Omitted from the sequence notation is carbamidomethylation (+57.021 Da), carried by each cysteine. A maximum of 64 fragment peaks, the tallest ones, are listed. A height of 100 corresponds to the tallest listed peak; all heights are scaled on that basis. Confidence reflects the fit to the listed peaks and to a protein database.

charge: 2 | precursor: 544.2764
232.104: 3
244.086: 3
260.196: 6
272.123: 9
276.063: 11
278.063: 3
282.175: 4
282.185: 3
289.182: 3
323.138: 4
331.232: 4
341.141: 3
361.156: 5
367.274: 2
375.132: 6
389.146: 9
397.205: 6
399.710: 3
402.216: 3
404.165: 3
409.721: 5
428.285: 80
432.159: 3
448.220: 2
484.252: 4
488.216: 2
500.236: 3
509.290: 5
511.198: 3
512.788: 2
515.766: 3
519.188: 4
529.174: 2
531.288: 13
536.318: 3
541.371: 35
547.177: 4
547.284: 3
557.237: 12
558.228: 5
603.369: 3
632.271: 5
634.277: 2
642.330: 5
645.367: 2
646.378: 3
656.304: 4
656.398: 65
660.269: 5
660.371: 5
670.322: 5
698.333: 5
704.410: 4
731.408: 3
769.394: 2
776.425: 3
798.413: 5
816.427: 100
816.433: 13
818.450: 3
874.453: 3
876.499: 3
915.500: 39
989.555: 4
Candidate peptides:
  GDVCDLPALK 65%
  GDVCDLPAIK 30%
These differ only by I and L, which have the same mass.
Neutral mass: 1086.538 Da
Marked peaks (best match): y2 260.20; y3 331.23; y4 428.29; y5 541.37; y6 656.40; y7 816.43; y8 915.50; y9²⁺ 515.77; b3 272.12; b4 432.16; b5 547.18; b6 660.27; y7-H2O 798.41; y7-H2O²⁺ 399.71; b5-H2O 529.17; a5 519.19; a6 632.27; int(CD) 276.06; int(DVC) 375.13; int(CDL) 389.15; int(DLPA) 397.21; int(VCDL) 488.22

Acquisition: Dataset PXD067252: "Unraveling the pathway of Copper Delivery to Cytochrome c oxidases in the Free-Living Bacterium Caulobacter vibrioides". The material is from Caulobacter vibrioides NA1000. Experimental condition: strain: NA1000; material: whole cells. The protease here was trypsin. The measurements were made on timsTOF Pro.